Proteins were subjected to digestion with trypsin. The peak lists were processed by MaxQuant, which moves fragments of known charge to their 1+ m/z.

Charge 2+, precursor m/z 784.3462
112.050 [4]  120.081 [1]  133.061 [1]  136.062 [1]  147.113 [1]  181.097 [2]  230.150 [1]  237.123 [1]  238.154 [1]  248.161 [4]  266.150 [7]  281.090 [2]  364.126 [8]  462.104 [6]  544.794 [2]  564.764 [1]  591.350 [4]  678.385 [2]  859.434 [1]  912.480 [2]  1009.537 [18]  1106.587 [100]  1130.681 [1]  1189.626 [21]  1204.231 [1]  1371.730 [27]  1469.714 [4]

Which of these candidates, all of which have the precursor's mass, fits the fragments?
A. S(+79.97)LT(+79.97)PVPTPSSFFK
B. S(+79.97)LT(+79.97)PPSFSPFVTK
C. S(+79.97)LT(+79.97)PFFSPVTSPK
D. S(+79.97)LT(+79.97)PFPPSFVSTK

Answer: B
Matching b and y ions: 5 for A, 9 for B, 5 for C and 6 for D.

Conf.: high
Fragment assignments: {"147.11": "y1", "248.16": "y2", "591.35": "y5", "678.39": "y6", "912.48": "y8", "1009.54": "y9", "1106.59": "y10", "281.09": "b2", "462.10": "b3", "230.15": "y2-H2O", "544.79": "y10-H2O^2", "1189.63": "y11-H3PO4", "364.13": "b3-H3PO4", "120.08": "immonium F"}